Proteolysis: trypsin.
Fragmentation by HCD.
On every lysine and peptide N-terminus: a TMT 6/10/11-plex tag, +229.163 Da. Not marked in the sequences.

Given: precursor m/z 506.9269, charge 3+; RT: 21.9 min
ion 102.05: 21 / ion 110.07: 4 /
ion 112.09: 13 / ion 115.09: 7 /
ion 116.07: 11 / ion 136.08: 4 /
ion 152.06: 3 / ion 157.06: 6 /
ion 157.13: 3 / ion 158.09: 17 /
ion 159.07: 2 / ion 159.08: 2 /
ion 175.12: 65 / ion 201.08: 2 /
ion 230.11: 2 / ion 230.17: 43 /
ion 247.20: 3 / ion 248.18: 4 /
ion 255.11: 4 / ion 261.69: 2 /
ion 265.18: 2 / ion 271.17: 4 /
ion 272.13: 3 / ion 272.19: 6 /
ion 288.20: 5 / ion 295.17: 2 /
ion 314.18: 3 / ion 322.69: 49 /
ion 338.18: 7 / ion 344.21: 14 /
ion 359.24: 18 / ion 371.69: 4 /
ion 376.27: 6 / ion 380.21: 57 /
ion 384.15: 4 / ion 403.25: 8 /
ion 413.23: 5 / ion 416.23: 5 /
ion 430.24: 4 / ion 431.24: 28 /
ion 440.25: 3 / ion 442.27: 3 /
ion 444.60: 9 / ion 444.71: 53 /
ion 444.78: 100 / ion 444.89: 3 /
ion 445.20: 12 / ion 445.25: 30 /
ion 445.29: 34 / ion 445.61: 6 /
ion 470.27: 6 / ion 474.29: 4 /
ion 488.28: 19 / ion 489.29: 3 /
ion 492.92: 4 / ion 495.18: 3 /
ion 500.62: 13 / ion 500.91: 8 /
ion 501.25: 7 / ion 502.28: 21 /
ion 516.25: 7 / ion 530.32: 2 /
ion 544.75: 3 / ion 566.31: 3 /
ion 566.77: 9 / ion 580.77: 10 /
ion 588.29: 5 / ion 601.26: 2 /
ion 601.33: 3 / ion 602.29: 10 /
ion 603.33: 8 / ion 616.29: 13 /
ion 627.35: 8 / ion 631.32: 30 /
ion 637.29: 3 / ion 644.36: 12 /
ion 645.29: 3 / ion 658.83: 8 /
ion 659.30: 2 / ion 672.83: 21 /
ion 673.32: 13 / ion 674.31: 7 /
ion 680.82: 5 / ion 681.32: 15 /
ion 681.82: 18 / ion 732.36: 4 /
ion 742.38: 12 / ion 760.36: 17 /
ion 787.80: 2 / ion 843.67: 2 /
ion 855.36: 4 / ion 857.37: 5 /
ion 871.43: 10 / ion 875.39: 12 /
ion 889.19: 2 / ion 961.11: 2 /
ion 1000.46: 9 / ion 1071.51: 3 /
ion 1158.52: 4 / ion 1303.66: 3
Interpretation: NSAEEDREALR 90%
PTMs: only the fixed ones | Elemental formula: C58[13C]4H104N19[15N]O24 | Calculated mass: 1517.7637 Da | Mass error: -3.2 ppm | Share of listed intensity explained: 53% | Cleavages seen: 10 of 10 | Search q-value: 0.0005 | Measured neutral mass: 1517.759 Da
Fragment annotation: y1 at 175.12, y2 at 288.20, y3 at 359.24, y4 at 488.28, y5++ at 322.69, y6++ at 380.21, y10++ at 588.29, b1 at 344.21, b2 at 431.24, b3 at 502.28, b4 at 631.32, b5 at 760.36, b6 at 875.39, b7++ at 516.25, b8++ at 580.77, b9++ at 616.29, b10++ at 672.83, y1-NH3 at 158.09, y2-NH3 at 271.17, y4-H2O at 470.27, y5-NH3 at 627.35, y5-NH3++ at 314.18, y6-NH3 at 742.38, y6-NH3++ at 371.69, y7-NH3 at 871.43, y8-NH3 at 1000.46, b2-H2O at 413.23, b6-H2O at 857.37, a2 at 403.25, a3 at 474.29, a4 at 603.33, parent-NH3+++ at 501.25, int. SA at 159.08, int. DR at 272.13, Imm-E at 102.05, Imm-R-NH3 at 112.09, tag ion at 230.17